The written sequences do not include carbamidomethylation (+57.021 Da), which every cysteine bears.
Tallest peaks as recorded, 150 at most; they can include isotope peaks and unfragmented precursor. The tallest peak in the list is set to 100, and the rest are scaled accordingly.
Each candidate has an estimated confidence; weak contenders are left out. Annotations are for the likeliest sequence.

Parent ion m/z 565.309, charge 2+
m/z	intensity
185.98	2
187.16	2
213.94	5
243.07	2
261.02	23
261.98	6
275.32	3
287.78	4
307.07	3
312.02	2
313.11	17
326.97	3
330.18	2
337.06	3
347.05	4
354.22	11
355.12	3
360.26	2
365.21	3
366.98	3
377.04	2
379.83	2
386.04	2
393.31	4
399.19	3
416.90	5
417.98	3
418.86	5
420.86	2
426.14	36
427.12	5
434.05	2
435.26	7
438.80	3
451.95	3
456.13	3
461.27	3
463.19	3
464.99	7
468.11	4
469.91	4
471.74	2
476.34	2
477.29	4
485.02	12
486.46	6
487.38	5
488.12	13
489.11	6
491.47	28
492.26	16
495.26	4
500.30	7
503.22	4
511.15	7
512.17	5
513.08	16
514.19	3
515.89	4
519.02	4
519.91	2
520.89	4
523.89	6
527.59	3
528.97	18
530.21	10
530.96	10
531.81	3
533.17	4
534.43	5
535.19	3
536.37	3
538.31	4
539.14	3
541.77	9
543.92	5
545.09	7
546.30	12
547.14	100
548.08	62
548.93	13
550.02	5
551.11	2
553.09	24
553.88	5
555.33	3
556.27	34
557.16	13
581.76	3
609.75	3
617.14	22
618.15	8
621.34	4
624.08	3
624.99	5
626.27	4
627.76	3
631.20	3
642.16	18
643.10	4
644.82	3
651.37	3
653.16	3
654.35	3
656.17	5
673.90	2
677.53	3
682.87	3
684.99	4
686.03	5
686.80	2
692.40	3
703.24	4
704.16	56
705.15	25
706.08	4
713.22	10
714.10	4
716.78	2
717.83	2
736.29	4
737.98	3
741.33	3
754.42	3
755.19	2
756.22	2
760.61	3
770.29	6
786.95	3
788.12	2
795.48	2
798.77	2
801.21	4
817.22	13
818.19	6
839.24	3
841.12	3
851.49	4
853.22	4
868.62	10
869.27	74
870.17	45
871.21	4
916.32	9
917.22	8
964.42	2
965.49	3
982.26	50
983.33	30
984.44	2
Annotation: a2 at 185.98, b2 at 213.94, y2 at 261.02, b3 at 313.11, b4 at 426.14, b4 isotope at 427.12, y5 at 488.12, y5 isotope at 489.11, b5 at 513.08, b5 isotope at 514.19, prec-H2O²⁺ at 556.27, y6 at 617.14, y6 isotope at 618.15, b6 at 642.16, b6 isotope at 643.10, y7 at 704.16, y7 isotope at 705.15, b7 at 713.22, b7 isotope at 714.10, b8 at 770.29, y8 at 817.22, y8 isotope at 818.19, b9 at 869.27, b9 isotope at 870.17, y9 at 916.32, b10-H2O at 964.42, b10 at 982.26, b10 isotope at 983.33
Possible sequences:
- NVVISEAGVLE	confident
Molecular formula: C49H84N12O18
Theoretical neutral mass: 1128.6027 Da
Matched intensity: 43%
Cleavages seen: 9 of 10
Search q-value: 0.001
Organism: Ceratopteris richardii
Precursor neutral mass: 1128.603 Da

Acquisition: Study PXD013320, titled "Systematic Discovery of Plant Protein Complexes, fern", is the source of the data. The sample under study is from Ceratopteris richardii. Frozen fronds powdered, extracted in Tris/NaCl/NP40 buffer, fractionated by SEC (BioSep SEC-s4000), SP3 bead digestion with trypsin, C18 desalting, Orbitrap Fusion data-dependent CID, 75 min gradient. Experimental condition: run type: fraction series; material: frond extract; extract: native extract, size exclusion chromatography. Digested with trypsin. Instrument: Orbitrap Fusion. Fragment masses are of low resolution, good to about 0.5 m/z.